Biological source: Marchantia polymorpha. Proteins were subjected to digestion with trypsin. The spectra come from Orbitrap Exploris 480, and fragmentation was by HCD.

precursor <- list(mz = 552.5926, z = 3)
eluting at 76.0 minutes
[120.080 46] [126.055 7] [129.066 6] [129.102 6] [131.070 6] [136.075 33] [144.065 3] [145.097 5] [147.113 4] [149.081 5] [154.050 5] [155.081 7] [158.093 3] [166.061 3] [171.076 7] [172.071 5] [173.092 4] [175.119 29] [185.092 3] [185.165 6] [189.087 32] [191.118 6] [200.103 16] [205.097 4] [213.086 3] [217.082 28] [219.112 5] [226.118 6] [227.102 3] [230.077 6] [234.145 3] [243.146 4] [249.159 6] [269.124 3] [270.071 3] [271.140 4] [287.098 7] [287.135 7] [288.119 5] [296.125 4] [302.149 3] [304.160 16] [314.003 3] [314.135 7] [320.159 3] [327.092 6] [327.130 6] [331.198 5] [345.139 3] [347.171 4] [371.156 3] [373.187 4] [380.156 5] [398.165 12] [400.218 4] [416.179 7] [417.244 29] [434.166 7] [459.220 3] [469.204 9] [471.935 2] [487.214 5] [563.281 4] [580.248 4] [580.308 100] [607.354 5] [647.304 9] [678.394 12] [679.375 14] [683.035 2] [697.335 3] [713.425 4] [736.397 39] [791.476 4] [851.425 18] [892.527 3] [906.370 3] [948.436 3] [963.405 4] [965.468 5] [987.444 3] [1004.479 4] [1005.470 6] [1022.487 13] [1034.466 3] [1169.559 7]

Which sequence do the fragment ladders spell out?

The precursor ion (m/z 552.5926, charge 3+) has a neutral mass of 1654.756 Da.

y-ion series, C-terminus onward, starting at 19.018 (water plus a proton):
y1 175.119: +156.101 = R
y2 304.160: +129.041 = E
y3 417.244: +113.084 = L/I
y4 580.308: +163.064 = Y
y5 679.375: +99.067 = V
y6 736.397: +57.022 = G
y7 851.425: +115.028 = D
y8 965.468: +114.043 = N
y9 1022.487: +57.019 = G
y10 1169.559: +147.072 = F
Last y -> MH+ (whole peptide): 486.20 = residues left unassigned

The b-ion series, read from the N-terminus, with a start of 1.007 (one proton):
b2 217.082: +216.075 = maybe D + T, or E + S; order not shown
b3 288.119: +71.037 = A
b4 345.139: +57.020 = G
b5 416.179: +71.040 = A
b6 487.214: +71.035 = A

Sequence with mass gaps: [gap 216.075]AGAAFGNDGVYLER. Leu and Ile weigh the same, so both are written L.

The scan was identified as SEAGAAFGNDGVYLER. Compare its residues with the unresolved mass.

Gap 216.075 -> SE (216.075)
The whole peptide comes to 1654.759 Da, against 1654.756 measured.

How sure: 99%
Peak annotations:
m/z 175.119: y1
m/z 304.160: y2
m/z 417.244: y3
m/z 580.308: y4
m/z 679.375: y5
m/z 736.397: y6
m/z 851.425: y7
m/z 965.468: y8
m/z 1022.487: y9
m/z 1169.559: y10
m/z 217.082: b2
m/z 288.119: b3
m/z 345.139: b4
m/z 416.179: b5
m/z 487.214: b6
m/z 158.093: y1-NH3
m/z 287.135: y2-NH3
m/z 400.218: y3-NH3
m/z 563.281: y4-NH3
m/z 948.436: y8-NH3
m/z 1004.479: y9-H2O
m/z 1005.470: y9-NH3
m/z 327.130: b4-H2O
m/z 398.165: b5-H2O
m/z 469.204: b6-H2O
m/z 189.087: a2
m/z 459.220: a6
m/z 129.066: int AG
m/z 172.071: int GN
m/z 191.118: int AF-CO
m/z 200.103: int AGA
m/z 205.097: int FG
m/z 219.112: int AF
m/z 230.077: int ND
m/z 271.140: int AGAA
m/z 287.098: int GND
m/z 320.159: int GVY
m/z 347.171: int GAAF
m/z 434.166: int FGND
m/z 120.080: imm. F
m/z 136.075: imm. Y
Looks chimeric with: DPTLAVVAYR (2+, m/z 552.80): b2 213.086, b3 314.135, y5 607.354, y6 678.394, y7 791.476, y8 892.527